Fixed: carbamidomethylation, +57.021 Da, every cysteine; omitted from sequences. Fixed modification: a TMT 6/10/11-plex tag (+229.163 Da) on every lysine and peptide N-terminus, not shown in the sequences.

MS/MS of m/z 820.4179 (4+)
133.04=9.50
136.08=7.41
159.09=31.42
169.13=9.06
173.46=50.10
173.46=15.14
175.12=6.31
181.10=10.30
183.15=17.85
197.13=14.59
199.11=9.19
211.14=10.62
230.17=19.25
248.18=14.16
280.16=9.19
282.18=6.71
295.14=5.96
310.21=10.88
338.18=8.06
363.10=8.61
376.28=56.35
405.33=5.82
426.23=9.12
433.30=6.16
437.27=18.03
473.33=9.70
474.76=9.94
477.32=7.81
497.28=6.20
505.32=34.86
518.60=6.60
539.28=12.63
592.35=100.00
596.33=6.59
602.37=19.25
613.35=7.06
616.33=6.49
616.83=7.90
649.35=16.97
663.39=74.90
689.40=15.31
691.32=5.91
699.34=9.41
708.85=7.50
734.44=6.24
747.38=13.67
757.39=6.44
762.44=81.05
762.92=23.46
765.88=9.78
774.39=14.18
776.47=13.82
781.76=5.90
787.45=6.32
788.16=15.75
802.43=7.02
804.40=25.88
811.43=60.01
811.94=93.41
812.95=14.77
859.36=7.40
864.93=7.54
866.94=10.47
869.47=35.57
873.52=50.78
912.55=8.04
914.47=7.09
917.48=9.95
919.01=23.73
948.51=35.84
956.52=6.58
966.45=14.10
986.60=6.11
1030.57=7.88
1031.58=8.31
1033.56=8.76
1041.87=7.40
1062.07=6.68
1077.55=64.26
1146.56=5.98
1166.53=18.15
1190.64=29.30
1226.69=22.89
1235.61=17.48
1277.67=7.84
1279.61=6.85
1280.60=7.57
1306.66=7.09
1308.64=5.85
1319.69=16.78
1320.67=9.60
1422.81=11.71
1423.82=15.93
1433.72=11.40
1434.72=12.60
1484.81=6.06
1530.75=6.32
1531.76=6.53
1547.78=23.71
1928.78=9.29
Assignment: GFSAGLWEIENNPTVQASDCPLASEK
Chance of being right: 99%
PTMs: only the fixed ones | Elemental formula: C138[13C]8H226N34[15N]2O47S | Calculated monoisotopic mass: 3277.6331 Da | Precursor error: +2.9 ppm | Matched intensity: 49% | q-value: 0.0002 | Protein match: Hepatoma-derived growth factor-like protein 1 (HDGFL1, Q5TGJ6) | Location: 74-99 | Observed mass: 3277.642 Da | Residues whose order the peaks leave open: G1-G5, P13-V15, S18-D19
Peaks accounted for: 592.35 [y3], 762.44 [b6], 663.39 [y4], 1077.55 [b8], 376.28 [y1], 873.52 [y6], 948.51 [b7], 505.32 [y2], 159.09 [imm. W], 1190.64 [b9], 1547.78 [b12], 230.17 [cleaved tag], 437.27 [y6 2+], 183.15 [internal PL-CO], 1235.61 [y9], 649.35 [b5], 1319.69 [b10], 776.47 [y5], 1434.72 [y11], 1433.72 [b11], 211.14 [internal PL], 181.10 [internal PT-H2O], 133.04 [imm. C(cam)], 199.11 [internal PT], 426.23 [internal PTVQ], 1033.56 [y7], 363.10 [internal SDC], 708.85 [y11-H2O 2+], 914.47 [y15-H2O 2+], 1306.66 [y10], 282.18 [internal PLA], 1531.76 [b12-NH3 isotope], 1530.75 [b12-NH3], 734.44 [a6], 497.28 [internal PTVQA]

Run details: The biological material was derived from Homo sapiens. Sperm proteins digested with trypsin; label-free LC-MS/MS proteomics and analysis of lysine modifications (trimethyl, butyryl, propionyl, malonyl). Sample conditions: material: sperm from semen; clinical group: normal. For digestion, trypsin was used. The measurements used Orbitrap Fusion as the mass spectrometer and HCD for fragmentation.